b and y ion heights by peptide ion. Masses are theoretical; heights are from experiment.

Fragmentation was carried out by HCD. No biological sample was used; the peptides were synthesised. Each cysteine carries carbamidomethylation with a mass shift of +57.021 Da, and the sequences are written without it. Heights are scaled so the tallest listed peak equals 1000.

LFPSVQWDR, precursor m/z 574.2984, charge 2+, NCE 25
175.12: 9 y_1
261.16: 86 b_2
290.15: 3 y_2
352.18: 1 y_5^2
358.21: 1 b_3
395.70: 1 y_6^2
444.22: 1000 y_7^2
445.24: 1 b_4
476.23: 11 y_3
517.76: 36 y_8^2
544.31: 2 b_5
604.28: 24 y_4
672.37: 1 b_6
703.35: 19 y_5
790.38: 31 y_6
887.44: 299 y_7
1034.51: 3 y_8

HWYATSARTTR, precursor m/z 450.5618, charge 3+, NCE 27
175.12: 26 y_1
276.17: 4 y_2
302.68: 3 y_5^2
324.15: 155 b_2
346.20: 6 y_6^2
377.21: 13 y_3
396.72: 14 y_7^2
432.24: 81 y_8^2
487.21: 15 b_3
513.77: 798 y_9^2
558.25: 13 b_4
588.28: 7 b_10^2
606.81: 1000 y_10^2
659.29: 3 b_5
863.47: 3 y_8

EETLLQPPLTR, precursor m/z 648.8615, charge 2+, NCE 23
175.12: 9 y_1
259.09: 41 b_2
276.17: 12 y_2
292.18: 7 y_5^2
356.21: 5 y_6^2
360.14: 63 b_3
389.25: 3 y_3
412.75: 15 y_7^2
469.30: 7 y_8^2
473.22: 94 b_4
486.30: 23 y_4
519.82: 34 y_9^2
583.36: 1000 y_5
586.31: 141 b_5
711.41: 387 y_6
714.37: 174 b_6
811.42: 5 b_7
824.50: 199 y_7
937.58: 50 y_8
1021.56: 3 b_9
1038.63: 58 y_9

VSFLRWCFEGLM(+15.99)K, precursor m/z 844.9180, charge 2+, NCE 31
147.11: 666 y_1
187.11: 181 b_2
294.15: 1000 y_2
407.23: 148 y_3
464.25: 491 y_4
593.30: 132 y_5
603.36: 449 b_5
641.81: 491 b_10^2
698.35: 107 b_11^2
740.36: 195 y_6
751.87: 94 y_11^2
771.87: 108 b_12^2
789.44: 236 b_6
795.38: 154 y_12^2
949.47: 250 b_7
1086.47: 116 y_8
1096.54: 335 b_8
1225.58: 825 b_9
1282.60: 831 b_10
1395.69: 980 b_11
1542.72: 220 b_12

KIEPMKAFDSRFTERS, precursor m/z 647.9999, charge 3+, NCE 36
106.05: 149 y_1
242.19: 91 b_2
262.15: 91 y_2
371.23: 130 b_3
398.21: 168 y_6^2
441.73: 992 y_7^2
492.24: 28 y_4
572.77: 54 y_9^2
608.29: 149 y_10^2
639.31: 126 y_5
672.34: 140 y_11^2
737.86: 107 y_12^2
786.39: 1000 y_13^2
795.41: 31 y_6
850.91: 451 y_14^2
882.44: 59 y_7
907.45: 220 y_15^2
1060.55: 49 b_9

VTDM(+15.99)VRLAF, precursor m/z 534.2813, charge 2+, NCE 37
166.09: 556 y_1
201.12: 380 b_2
237.12: 142 y_2
316.15: 99 b_3
359.68: 71 b_6^2
416.22: 22 b_7^2
434.22: 40 y_7^2
463.19: 68 b_4
506.31: 423 y_4
605.38: 497 y_5
718.36: 126 b_6
752.41: 503 y_6
831.44: 61 b_7
867.44: 1000 y_7
902.48: 86 b_8
968.49: 771 y_8

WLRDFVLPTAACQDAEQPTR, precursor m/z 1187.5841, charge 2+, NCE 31
175.12: 83 y_1
373.22: 87 y_3
501.28: 292 y_4
571.30: 303 b_4
701.36: 1000 y_6
817.44: 51 b_6
930.52: 164 b_7
1038.00: 81 y_18^2
1444.65: 321 y_13
1673.81: 272 b_14